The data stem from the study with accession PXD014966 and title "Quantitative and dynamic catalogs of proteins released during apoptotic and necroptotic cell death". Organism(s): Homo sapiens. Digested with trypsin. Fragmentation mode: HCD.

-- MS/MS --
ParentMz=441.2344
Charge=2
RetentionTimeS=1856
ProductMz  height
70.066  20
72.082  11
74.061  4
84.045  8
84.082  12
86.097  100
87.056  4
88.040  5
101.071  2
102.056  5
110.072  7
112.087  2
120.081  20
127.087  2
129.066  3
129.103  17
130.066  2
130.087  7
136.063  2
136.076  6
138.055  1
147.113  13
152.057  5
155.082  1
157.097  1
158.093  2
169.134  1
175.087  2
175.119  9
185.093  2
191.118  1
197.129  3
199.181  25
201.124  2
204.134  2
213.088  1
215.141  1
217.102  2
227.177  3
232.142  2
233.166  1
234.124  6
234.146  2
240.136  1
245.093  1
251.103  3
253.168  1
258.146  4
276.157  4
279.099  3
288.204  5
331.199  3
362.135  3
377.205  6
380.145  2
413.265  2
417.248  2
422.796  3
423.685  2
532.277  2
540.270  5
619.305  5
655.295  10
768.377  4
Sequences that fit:
1. LLDYTEK (0.99)
PTMs: none
Elemental formula: C40H64N8O14
Monoisotopic mass: 880.4542 Da
Precursor error: +0.1 ppm
Backbone bonds with an ion: 6 of 6
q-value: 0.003
Species: Homo sapiens
Precursor neutral mass: 880.454 Da
Order taken from the database: none
Peak assignments: 86.097 is immonium L/I, 199.181 is a2, 129.103 is y1-H2O, 147.113 is y1, 84.082 is immonium K-NH3, 655.295 is y5, 84.045 is immonium E-H2O, 130.087 is y1-NH3, 136.076 is immonium Y, 377.205 is y3, 102.056 is immonium E, 88.040 is immonium D, 540.270 is y4, 258.146 is y2-H2O, 276.157 is y2, 74.061 is immonium T, 768.377 is y6, 227.177 is b2, 362.135 is int(DYT-H2O), 279.099 is int(DY), 251.103 is int(DY-CO), 380.145 is int(DYT)